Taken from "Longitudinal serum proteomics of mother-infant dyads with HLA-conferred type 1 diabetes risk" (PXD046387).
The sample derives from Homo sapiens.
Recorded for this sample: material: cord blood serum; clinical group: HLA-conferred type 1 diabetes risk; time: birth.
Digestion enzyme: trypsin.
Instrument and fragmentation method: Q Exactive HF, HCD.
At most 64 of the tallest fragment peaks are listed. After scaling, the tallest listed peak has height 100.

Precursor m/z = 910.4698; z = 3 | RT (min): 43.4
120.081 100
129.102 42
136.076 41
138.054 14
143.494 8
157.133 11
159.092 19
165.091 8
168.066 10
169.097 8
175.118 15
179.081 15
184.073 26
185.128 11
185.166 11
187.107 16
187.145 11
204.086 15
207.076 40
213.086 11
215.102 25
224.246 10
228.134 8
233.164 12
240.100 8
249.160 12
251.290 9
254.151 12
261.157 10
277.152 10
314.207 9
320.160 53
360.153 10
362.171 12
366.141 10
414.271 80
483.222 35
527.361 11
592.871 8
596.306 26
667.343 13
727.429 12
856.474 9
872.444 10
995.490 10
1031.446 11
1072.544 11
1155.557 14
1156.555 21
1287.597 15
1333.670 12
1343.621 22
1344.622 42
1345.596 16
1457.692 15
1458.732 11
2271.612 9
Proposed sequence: (carb)-YLYIAVTVIESTGGFSEEAEIPGIK, 40%
Precursor neutral mass: 2728.388 Da
Peak assignments: 414.271 = y4+, 527.361 = y5+ +I, 727.429 = y7+ +AE, 856.474 = y8+ +E, 1072.544 = y10+ +SE, 1333.670 = y13+ +GGF, 207.076 = b1+ +(carb)-Y, 320.160 = b2+ +L, 483.222 = b3+ +Y, 596.306 = b4+ +I, 667.343 = b5+ +A, 129.102 = y1-H2O+, 179.081 = a1+, 157.133 = internal IA-CO, 185.128 = internal IA, 249.160 = internal LY-CO, 277.152 = internal LY, 314.207 = internal TVI, 120.081 = imm F, 136.076 = imm Y